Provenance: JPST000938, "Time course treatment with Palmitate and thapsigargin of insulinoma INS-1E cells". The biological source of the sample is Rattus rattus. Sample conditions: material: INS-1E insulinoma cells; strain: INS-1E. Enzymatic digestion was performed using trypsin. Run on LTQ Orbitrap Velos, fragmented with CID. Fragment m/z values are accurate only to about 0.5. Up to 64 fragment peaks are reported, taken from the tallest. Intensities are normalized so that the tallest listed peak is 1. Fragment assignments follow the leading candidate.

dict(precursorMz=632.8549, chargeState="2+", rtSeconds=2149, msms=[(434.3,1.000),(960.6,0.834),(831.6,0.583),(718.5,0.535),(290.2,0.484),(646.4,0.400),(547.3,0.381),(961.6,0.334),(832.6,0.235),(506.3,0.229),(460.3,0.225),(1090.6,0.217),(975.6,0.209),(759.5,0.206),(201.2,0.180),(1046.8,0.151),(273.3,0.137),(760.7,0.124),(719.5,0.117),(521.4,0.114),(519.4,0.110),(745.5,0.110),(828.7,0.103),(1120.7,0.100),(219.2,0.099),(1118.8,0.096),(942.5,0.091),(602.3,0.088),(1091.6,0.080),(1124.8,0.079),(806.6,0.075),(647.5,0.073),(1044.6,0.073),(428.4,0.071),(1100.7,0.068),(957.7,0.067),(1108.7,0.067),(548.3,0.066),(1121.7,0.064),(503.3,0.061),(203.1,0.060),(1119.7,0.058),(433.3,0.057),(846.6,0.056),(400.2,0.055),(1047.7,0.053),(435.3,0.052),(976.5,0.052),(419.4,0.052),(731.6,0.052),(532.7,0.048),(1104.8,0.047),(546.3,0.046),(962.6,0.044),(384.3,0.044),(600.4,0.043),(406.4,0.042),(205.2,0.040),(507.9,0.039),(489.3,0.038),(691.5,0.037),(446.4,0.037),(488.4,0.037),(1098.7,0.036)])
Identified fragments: {"y2 +DR": 290.2, "y3 +E": 419.4, "y4 +S": 506.3, "y6 +VL": 718.5, "y7 +I": 831.6, "b1 +(itraq8)-E": 434.3, "b2 +I": 547.3, "b3 +V": 646.4, "b4 +L": 759.5, "b5 +S": 846.6, "b6 +E": 975.6, "b7 +D": 1090.6, "y4-NH3": 489.3, "y5-NH3": 602.3, "b5-H2O": 828.7, "b6-H2O": 957.7, "a1": 406.4, "a2": 519.4, "a4": 731.6, "b1 isotope": 435.3, "b2 isotope": 548.3, "b3 isotope": 647.5, "y6 isotope": 719.5, "b4 isotope": 760.7, "y7 isotope": 832.6, "b6 isotope": 976.5, "b7 isotope": 1091.6}
Peptide matches:
#1 (itraq8)-EIVLSEDR (about even, 50%)
#2 (itraq8)-ELVLSEDR (about even, 50%)
The I/L forms fit the peaks equally well.